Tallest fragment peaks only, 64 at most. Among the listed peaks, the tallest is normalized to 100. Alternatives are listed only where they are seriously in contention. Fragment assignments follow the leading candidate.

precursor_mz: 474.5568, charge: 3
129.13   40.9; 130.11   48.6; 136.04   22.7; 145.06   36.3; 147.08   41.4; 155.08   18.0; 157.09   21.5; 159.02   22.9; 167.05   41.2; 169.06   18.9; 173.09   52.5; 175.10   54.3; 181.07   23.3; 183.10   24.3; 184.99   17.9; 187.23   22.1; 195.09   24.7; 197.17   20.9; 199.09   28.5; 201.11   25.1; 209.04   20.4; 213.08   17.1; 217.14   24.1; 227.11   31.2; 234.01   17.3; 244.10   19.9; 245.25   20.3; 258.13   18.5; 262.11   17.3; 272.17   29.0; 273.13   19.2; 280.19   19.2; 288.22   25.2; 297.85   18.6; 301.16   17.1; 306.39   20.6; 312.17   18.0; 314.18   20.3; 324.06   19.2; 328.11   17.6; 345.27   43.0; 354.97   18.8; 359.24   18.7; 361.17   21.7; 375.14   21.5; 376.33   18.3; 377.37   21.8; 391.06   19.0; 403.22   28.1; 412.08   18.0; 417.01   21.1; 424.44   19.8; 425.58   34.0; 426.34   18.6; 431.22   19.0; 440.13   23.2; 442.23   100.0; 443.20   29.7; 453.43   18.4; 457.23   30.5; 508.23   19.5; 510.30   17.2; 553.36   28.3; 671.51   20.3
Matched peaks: b2 (173.09), y1-NH3 (130.11), y3 (345.27), y1 (147.08), y1-H2O (129.13), a2 (145.06), b6-H3PO4^2+ (272.17), b8-H3PO4^2+ (377.37), b4 (375.14), b2-H2O (155.08)
Ranked matches:
1. TADSVS[Phospho]PLEPPTK: 95%
Mods: phosphorylation on S6; Monoisotopic mass: 1420.6487 Da; Error: -0.1 ppm; Share of listed intensity explained: 21%; Bond coverage: 4 of 12; Protein match: Synergin gamma (Synrg, Q5SV85); Organism: Mus musculus; Order not shown by the fragments: T1-A2, D3-S4, V5-P10, P11-T12

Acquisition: organism=Mus musculus. MS used: Orbitrap Fusion Lumos. Fragments were measured at unit resolution, so match them within 0.5 m/z.